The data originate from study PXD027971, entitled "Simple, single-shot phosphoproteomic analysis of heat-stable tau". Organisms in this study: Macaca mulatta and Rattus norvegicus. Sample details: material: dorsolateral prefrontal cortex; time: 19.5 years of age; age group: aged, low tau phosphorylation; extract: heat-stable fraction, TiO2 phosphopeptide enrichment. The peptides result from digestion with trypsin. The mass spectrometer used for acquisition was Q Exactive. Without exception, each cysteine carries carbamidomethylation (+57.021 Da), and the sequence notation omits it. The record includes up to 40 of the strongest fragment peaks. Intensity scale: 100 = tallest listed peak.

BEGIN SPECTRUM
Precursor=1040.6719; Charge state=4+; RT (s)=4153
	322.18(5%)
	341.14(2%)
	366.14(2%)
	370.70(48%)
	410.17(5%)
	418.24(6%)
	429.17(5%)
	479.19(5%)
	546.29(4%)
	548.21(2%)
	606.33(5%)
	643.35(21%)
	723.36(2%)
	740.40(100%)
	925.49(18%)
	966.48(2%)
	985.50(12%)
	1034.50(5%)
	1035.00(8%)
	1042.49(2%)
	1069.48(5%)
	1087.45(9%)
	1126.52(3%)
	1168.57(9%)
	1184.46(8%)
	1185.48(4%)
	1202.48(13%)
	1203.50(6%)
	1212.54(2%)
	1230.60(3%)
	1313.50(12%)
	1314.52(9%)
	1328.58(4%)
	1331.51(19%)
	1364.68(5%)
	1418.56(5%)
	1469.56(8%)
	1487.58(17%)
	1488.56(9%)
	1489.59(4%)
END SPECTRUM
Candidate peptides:
1) EEVDEDRDVDESS[Phospho]PQDS[Phospho]PPSRVS[Phospho]PVQDGQPPQTAAR [leaning, 65%]
2) EEVDEDRDVDESS[Phospho]PQDS[Phospho]PPS[Phospho]RVSPVQDGQPPQTAAR [doubtful, 15%]
Precursor neutral mass: 4158.658 Da
Peak labels (top candidate): 322.18: y6++; 341.14: int(PQD); 370.70: y7++; 418.24: y4; 429.17: int(QDGQ); 546.29: y5; 643.35: y6; 723.36: y7-NH3; 740.40: y7; 925.49: y9; 985.50: y19-H3PO4++; 1034.50: y19++; 1035.00: y19++ isotope; 1087.45: b9; 1126.52: y21-H3PO4++; 1168.57: y11; 1184.46: b10-H2O; 1202.48: b10; 1313.50: b11-H2O; 1331.51: b11; 1364.68: y13; 1418.56: b12; 1487.58: b13-H3PO4